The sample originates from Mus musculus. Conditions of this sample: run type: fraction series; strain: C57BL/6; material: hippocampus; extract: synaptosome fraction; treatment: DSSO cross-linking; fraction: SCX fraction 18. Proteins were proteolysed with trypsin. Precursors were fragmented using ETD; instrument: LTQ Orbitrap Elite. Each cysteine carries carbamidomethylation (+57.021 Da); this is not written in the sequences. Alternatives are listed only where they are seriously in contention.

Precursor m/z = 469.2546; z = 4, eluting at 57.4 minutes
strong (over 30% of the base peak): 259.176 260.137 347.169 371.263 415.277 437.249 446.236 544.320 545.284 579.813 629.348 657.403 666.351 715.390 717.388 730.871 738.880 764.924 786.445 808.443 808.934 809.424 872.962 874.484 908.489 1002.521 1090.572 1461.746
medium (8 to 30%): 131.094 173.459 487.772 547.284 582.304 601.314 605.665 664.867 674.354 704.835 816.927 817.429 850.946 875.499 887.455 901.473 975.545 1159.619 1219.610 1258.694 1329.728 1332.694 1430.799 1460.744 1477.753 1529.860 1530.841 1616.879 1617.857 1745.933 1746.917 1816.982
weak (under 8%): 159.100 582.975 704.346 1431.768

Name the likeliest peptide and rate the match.
- LQRELEDTRVATVSEK [confident, 99%]

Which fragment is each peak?
- z1, 131.09
- c2, 259.18
- z2, 260.14
- z3, 347.17
- c3, 415.28
- z8^2, 437.25
- z4, 446.24
- z9^2, 487.77
- c4, 544.32
- z10^2, 545.28
- z5, 547.28
- c9^2, 579.81
- c10^2, 629.35
- c5, 657.40
- c11^2, 664.87
- z12^2, 666.35
- c12^2, 715.39
- z7, 717.39
- z13^2, 730.87
- c13^2, 764.92
- c6, 786.45
- c14^2, 808.44
- c15^2, 872.96
- c7, 901.47
- z9+H, 975.55
- c8, 1002.52
- z10+H, 1090.57
- z11+H, 1219.61
- z12+H, 1332.69
- z13, 1460.74
- z13+H, 1461.75

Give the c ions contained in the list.
c2, c3, c4, c5, c6, c7, c8, c9, c10, c11, c12, c13, c14 and c15.